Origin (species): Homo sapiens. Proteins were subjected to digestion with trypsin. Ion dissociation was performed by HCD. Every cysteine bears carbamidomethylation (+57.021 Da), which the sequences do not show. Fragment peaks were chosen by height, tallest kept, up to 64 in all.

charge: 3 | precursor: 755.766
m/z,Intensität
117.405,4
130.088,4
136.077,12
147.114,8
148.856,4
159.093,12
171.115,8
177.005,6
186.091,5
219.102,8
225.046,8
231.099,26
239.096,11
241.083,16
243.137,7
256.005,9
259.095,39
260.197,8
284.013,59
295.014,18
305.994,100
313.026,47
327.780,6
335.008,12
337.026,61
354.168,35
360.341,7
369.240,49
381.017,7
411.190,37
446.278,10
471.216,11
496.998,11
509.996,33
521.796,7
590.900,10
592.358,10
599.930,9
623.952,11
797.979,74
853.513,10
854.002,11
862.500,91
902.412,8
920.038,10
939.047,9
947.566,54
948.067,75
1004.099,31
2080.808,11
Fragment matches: 130.09 y1-17 | 147.11 y1 | 159.09 imm W | 171.12 int. LG | 186.09 int. GQ | 231.10 a2 | 241.08 b2-18 | 243.14 int. EL | 259.10 b2 | 260.20 y2 | 354.17 b3-18 | 411.19 b4-18 | 446.28 y3 | 592.36 y10^2+ | 797.98 y14^2+ | 853.51 y15-18^2+ | 854.00 y15-17^2+ | 862.50 y15^2+ | 939.05 y17-17^2+ | 947.57 y17^2+ | 948.07 y17^2+ isotope | 1004.10 y18^2+
Sequence: EELGLEGQLILRPSNGIWIK
Posterior probability: 0.90
Matched intensity: 51%
Source protein: Cytochrome P450 4V2 (CYP4V2, Q6ZWL3)
Observed mass: 2264.276 Da
Residues whose order the peaks leave open: G4-L5, G7-I10, L11-I17